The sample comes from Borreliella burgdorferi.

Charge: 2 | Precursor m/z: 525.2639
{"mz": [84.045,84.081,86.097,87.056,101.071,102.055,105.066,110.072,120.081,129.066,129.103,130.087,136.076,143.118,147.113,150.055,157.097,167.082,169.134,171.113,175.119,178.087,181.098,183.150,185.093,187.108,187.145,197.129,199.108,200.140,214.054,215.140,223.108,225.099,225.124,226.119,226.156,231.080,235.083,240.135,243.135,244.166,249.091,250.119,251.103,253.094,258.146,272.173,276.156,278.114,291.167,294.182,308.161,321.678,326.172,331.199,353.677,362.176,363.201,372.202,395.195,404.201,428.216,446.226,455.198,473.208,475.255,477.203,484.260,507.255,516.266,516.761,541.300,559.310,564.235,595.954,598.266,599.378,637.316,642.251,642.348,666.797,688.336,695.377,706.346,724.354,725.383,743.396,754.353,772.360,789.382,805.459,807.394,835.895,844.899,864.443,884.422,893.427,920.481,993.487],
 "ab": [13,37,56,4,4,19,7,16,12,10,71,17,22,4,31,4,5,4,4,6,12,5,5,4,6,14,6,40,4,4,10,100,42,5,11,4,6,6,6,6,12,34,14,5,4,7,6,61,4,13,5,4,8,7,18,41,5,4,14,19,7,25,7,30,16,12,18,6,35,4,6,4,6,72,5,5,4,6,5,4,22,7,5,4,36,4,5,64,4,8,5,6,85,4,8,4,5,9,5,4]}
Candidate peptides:
1. EITM(ox)LDSPK, probability 0.99
Chemical formula: C44H76N10O17S; Calculated monoisotopic mass: 1048.5111 Da; Matched intensity: 63%; Bond coverage: 8 of 8
Fragment assignments:
147.11: y1
244.17: y2
331.20: y3
446.23: y4
559.31: y5
706.35: y6
353.68: y6 2+
807.39: y7
404.20: y7 2+
920.48: y8
243.14: b2
129.10: y1-H2O
130.09: y1-NH3
226.16: y2-H2O
428.22: y4-H2O
541.30: y5-H2O
642.35: y6-CH4SO
688.34: y6-H2O
321.68: y6-CH4SO 2+
743.40: y7-CH4SO
789.38: y7-H2O
372.20: y7-CH4SO 2+
395.20: y7-H2O 2+
225.12: b2-H2O
326.17: b3-H2O
473.21: b4-H2O
102.06: a1
215.14: a2
157.10: int. SP-CO
167.08: int. SP-H2O
185.09: int. SP
231.08: int. TM(ox)-H2O
249.09: int. TM(ox)
362.18: int. ITM(ox)
475.26: int. ITM(ox)L
477.20: int. TM(ox)LD
84.05: E-H2O immonium
84.08: K-NH3 immonium
86.10: L/I immonium